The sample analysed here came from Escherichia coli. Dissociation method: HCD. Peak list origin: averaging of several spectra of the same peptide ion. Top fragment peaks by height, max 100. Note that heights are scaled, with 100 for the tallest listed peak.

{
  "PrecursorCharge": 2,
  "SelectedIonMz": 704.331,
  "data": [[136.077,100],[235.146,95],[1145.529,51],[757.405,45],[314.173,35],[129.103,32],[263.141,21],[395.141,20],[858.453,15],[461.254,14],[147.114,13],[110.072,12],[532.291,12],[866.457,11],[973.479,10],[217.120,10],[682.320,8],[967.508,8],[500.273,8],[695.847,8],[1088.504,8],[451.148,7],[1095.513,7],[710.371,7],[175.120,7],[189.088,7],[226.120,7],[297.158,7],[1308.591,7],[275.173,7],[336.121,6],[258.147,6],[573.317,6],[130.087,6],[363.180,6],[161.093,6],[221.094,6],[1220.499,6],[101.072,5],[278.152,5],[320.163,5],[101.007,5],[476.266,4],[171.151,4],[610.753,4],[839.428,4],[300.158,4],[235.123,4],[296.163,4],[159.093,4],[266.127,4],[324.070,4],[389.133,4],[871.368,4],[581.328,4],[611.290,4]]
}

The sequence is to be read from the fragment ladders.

The precursor at m/z 704.331 with charge 2+ has a neutral mass of 1406.647 Da.

Reading the y ions from the C-terminus, with water plus a proton (19.018) as the start:
y1 147.114: +128.096 = K
y2 275.173: +128.059 = Q
y3 461.254: +186.081 = W
y4 532.291: +71.037 = A
y6 757.405: +225.114 = a gap consistent with P + Q
y7 858.453: +101.048 = T
y8 973.479: +115.026 = D
y9 1088.504: +115.025 = D
y10 1145.529: +57.025 = G
y11 1308.591: +163.062 = Y
Remaining mass between the last y ion and MH+: 99.06 = V

We read the b series from the N-terminus, starting from a proton (1.007):
b2 263.141: +262.134 = a gap consistent with V + Y
b3 320.163: +57.022 = G

Together the steps give VYGDDT[225.114]AWQK, with each open stretch written as its mass.

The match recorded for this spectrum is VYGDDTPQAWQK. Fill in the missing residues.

The gap of 225.114 is PQ, calculated 225.111.
The whole peptide comes to 1406.647 Da, against 1406.647 measured.

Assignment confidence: 99%
Fragment annotation: 136.08 immonium Y; 235.15 a2; 1145.53 y10; 757.41 y6; 129.10 y1-H2O; 263.14 b2; 858.45 y7; 461.25 y3; 147.11 y1; 532.29 y4; 973.48 y8; 1088.50 y9; 451.15 int. YGDD; 226.12 int. PQ; 297.16 int. PQA; 1308.59 y11; 275.17 y2; 336.12 int. YGD; 258.15 y2-NH3; 130.09 y1-NH3; 221.09 int. YG; 101.07 immonium Q; 320.16 b3; 159.09 immonium W; 389.13 int. GDDT; 611.29 int. PQAWQ